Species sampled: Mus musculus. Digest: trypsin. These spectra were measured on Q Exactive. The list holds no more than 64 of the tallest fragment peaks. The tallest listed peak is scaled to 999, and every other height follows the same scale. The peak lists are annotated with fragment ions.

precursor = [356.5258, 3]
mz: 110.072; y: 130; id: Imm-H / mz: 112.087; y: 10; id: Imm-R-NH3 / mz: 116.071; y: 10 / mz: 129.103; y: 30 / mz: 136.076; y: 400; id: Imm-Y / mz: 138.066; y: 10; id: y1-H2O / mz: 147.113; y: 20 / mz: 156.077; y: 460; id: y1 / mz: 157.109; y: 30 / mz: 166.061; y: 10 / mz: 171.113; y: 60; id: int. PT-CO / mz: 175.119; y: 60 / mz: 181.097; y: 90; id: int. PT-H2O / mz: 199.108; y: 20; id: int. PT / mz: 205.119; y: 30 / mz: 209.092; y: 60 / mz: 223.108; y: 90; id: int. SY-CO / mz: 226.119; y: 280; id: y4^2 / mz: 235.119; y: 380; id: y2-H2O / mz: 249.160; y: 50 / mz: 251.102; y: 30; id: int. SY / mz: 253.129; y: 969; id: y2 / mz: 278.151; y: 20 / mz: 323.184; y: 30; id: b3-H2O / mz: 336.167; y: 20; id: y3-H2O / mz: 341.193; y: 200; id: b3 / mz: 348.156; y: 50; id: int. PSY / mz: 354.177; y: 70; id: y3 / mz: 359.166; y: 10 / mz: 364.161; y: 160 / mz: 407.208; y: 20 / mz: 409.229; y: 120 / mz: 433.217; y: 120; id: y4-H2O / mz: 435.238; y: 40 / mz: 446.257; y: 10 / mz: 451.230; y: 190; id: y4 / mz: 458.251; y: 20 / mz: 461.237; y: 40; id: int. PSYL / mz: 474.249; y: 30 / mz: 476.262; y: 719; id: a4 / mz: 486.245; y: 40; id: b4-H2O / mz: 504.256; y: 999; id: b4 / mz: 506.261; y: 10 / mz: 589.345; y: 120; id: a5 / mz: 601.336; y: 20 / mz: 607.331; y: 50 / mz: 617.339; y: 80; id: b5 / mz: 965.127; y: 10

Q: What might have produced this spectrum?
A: RPSYLPTPH
Chance of being right: 0.99
Alternative assignments: n/a